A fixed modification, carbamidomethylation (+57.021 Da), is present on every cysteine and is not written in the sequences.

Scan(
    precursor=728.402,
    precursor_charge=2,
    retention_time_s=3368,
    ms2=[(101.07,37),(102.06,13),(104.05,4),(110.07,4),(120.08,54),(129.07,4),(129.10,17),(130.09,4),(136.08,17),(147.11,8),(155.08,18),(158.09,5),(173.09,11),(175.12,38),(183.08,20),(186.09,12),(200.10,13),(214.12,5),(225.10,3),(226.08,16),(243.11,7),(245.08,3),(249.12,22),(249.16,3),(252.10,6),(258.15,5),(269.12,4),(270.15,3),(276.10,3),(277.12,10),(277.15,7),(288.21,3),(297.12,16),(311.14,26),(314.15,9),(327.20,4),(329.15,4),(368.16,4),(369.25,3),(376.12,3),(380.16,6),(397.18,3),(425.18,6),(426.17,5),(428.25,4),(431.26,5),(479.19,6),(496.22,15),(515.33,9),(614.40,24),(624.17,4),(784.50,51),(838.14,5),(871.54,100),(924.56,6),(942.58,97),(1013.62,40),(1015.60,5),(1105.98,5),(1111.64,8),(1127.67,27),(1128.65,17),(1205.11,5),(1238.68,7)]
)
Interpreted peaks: 101.07 imm Q | 102.06 a1 | 158.09 y1-NH3 | 173.09 a2 | 175.12 y1 | 183.08 b2-H2O | 186.09 internal NA | 200.10 internal AQ | 214.12 internal VN | 243.11 internal QN | 258.15 internal SGI | 288.21 y2 | 311.14 b3-H2O | 314.15 internal AQN | 327.20 internal IVN | 329.15 b3 | 425.18 b4-H2O | 426.17 b4-NH3 | 496.22 b5-H2O | 515.33 y4 | 614.40 y5 | 784.50 y7 | 871.54 y8 | 924.56 y9-H2O | 942.58 y9 | 1013.62 y10 | 1127.67 y11 | 1238.68 y12-NH3
Proposed sequence: EAQNAASGIVNLIR
Confidence in the match: 99%
PTMs: none
Theoretical neutral mass: 1454.7841 Da
Bond coverage: 9 of 13

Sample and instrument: Recorded for this sample: material: cell pellet. Digestion was done with trypsin. Instrument used: Q Exactive.